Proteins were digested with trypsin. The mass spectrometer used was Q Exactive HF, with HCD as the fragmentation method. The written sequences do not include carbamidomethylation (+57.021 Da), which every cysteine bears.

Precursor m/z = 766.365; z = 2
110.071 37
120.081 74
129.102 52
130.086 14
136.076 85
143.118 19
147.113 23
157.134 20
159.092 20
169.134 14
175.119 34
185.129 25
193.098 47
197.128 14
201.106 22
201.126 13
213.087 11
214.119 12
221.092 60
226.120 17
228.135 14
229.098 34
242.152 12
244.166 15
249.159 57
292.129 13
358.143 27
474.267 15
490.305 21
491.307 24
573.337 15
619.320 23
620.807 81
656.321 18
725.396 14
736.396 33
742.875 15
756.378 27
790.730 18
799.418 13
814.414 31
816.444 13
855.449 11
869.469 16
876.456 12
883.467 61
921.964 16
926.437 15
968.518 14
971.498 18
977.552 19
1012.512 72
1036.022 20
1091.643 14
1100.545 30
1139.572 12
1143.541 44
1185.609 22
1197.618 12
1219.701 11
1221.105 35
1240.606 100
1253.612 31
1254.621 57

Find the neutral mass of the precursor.
1530.715 Da, found by subtracting 1.00728 from the m/z and multiplying the difference by 2.

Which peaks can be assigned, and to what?
175.12 y(1) +R, 474.27 y(4) +EGL, 573.34 y(5) +V, 736.40 y(6) +Y, 883.47 y(7) +F, 1012.51 y(8) +E, 1143.54 y(9) +M, 1240.61 y(10) +P, 620.81 y(10)²⁺, 656.32 y(11)²⁺ +A, 221.09 b(2) +GY, 292.13 b(3) +A, 193.10 a(2), 358.14 int PME, 120.08 F immonium, 136.08 Y immonium

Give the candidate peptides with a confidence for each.
- GYAPMEFYVEGLR (prob. 99%)

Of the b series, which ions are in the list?
b2 and b3.

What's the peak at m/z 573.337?
That peak, m/z 573.337, is y(5): the last 5 residues (VEGLR), charge 1+.